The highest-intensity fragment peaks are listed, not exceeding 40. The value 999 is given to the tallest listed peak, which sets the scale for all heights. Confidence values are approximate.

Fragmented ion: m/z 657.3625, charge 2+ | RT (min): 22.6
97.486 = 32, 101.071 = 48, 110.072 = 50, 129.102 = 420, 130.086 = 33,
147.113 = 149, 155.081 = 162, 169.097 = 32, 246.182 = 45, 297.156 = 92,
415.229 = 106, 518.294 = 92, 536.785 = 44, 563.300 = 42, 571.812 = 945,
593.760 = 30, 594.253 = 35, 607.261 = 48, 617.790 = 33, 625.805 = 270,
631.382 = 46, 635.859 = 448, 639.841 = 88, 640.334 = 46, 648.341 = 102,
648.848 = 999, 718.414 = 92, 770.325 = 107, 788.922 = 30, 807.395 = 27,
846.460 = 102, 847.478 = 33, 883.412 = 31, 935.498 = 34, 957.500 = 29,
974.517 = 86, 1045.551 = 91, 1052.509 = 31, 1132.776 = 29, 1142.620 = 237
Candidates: {"[+43.0058]-KPAQQSLGSQVK": "99%"}
PTMs: carbamylation on the N-terminus
Precursor error: +0.4 ppm
Explained intensity: 68%
Species: Homo sapiens
Matched peaks: 648.848 (precursor-NH3²⁺) | 571.812 (y11²⁺) | 129.102 (y1-H2O) | 1142.620 (y11) | 147.113 (y1) | 415.229 (y8-NH3²⁺) | 846.460 (y8) | 518.294 (y5) | 297.156 (int(PAQ)) | 718.414 (y7) | 1045.551 (y10) | 974.517 (y9) | 101.071 (imm(Q)) | 631.382 (y6) | 246.182 (y2) | 563.300 (y11-NH3²⁺) | 130.086 (y1-NH3) | 169.097 (int(PA)) | 957.500 (y9-NH3)

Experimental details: Source organism: Homo sapiens. Sample details: strain: U2OS; extract: His10-SUMO-2 conjugate purification (denaturing). Protein digestion was performed with trypsin. MS2 fragmentation method: HCD.